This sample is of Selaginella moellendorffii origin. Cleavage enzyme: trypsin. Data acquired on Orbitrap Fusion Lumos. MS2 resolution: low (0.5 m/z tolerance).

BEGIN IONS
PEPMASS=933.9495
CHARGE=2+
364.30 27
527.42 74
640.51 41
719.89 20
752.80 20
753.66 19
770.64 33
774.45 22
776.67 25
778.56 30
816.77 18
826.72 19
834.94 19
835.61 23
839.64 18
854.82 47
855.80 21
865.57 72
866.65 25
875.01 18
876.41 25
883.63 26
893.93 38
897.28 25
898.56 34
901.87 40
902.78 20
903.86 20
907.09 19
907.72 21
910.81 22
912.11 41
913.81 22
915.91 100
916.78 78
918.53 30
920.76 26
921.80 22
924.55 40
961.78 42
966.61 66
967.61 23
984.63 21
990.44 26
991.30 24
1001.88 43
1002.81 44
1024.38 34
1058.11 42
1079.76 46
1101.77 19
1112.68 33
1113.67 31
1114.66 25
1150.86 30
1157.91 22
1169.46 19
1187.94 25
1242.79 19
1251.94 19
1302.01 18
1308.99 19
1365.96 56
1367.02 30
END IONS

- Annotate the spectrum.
  y6+ = 778.56 | y7+ +S = 865.57 | y8+ +T = 966.61 | y9+ +L = 1079.76 | y10+ +A = 1150.86 | y11+ +T = 1251.94 | y12+ +G = 1308.99 | y13+ +G = 1365.96 | b9+ = 901.87 | b10+ +T = 1002.81 | b8-H2O+ = 770.64 | b9-H2O+ = 883.63 | b10-H2O+ = 984.63 | y7+ M+1 = 866.65 | b9+ M+1 = 902.78 | y8+ M+1 = 967.61 | y13+ M+1 = 1367.02

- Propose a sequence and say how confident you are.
  DWTVGGTALTSLM[+15.9949]DVER
Posterior probability: 0.99

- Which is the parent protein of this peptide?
  Pyrophosphate--fructose 6-phosphate 1-phosphotransferase subunit beta (PFP-BETA, D8SNS2), residues 479 to 495.